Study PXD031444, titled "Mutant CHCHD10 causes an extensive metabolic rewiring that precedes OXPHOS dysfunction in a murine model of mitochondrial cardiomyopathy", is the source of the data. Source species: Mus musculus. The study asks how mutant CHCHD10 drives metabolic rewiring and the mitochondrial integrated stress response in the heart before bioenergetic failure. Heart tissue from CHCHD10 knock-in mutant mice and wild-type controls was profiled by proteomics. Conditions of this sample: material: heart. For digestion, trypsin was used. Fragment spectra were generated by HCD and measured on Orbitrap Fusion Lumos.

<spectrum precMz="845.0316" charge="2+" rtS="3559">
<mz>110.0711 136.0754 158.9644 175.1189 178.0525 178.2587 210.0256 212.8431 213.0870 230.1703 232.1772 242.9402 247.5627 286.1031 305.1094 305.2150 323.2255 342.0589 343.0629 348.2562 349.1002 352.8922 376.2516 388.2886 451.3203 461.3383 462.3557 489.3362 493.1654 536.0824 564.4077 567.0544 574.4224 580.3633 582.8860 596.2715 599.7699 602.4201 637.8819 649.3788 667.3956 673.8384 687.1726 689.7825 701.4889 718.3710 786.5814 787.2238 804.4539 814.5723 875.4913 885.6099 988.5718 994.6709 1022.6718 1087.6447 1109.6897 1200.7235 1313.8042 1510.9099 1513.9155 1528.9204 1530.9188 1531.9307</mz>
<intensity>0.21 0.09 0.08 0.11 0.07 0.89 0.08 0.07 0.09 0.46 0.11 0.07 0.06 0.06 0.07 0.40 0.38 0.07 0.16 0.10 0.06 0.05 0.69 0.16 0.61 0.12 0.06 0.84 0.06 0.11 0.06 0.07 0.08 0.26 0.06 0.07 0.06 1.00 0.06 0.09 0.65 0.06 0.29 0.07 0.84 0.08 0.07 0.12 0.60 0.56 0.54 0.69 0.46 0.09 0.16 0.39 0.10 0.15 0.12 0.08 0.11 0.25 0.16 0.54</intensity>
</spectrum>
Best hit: (tmtpro)-ALIVLAHSEK(tmtpro) (99%)
Mods: a TMTpro tag on the N-terminus and a TMTpro tag on K10
Elemental formula: C65[13C]14H135N15[15N]4O20
Precursor error: +0.3 ppm
Backbone bonds with an ion: 9 of 9
Protein: NAD(P)H dehydrogenase [quinone] 1 (Nqo1, Q64669)
Peaks accounted for: 602.4201 = b3, 489.3362 = b2, 701.4889 = b4, 376.2516 = b1, 885.6099 = b6, 667.3956 = y3, 451.3203 = y1, 804.4539 = y4, 814.5723 = b5, 875.4913 = y5, 988.5718 = y6, 305.2150 = whole tag, 1087.6447 = y7, 580.3633 = y2, 110.0711 = H immonium, 1022.6718 = b7, 1200.7235 = y8, 1313.8042 = y9, 461.3383 = a2, 348.2562 = a1, 649.3788 = y3-18, 994.6709 = a7, 574.4224 = a3, 786.5814 = a5